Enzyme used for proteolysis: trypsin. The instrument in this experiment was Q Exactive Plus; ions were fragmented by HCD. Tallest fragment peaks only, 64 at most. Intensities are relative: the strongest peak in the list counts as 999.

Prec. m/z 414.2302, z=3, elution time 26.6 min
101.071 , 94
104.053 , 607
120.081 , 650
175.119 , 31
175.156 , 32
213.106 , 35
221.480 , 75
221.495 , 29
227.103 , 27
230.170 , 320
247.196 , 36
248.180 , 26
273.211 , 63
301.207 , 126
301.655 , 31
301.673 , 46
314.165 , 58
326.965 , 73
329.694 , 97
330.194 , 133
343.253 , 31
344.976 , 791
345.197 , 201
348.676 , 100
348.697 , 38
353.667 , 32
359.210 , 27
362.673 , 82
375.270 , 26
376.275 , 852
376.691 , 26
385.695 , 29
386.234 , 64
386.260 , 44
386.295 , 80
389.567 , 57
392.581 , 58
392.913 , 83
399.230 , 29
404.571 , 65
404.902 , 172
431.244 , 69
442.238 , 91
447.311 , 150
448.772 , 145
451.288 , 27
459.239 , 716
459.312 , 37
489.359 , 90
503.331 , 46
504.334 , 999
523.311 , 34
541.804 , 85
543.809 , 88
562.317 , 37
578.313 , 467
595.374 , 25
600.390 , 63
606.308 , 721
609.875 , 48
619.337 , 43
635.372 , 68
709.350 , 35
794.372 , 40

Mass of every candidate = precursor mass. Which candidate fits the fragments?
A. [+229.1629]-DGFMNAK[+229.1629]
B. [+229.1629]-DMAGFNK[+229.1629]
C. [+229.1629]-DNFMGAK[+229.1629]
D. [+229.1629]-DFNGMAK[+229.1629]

Which one? C, [+229.1629]-DNFMGAK[+229.1629].

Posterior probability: 99%
Identified fragments:
- imm M, 104.053
- imm F, 120.081
- tag ion, 230.170
- b1, 345.197
- y1, 376.275
- a2, 431.244
- y2, 447.311
- b2, 459.239
- y3, 504.334
- a3, 578.313
- b3, 606.308
- y4, 635.372
- b5, 794.372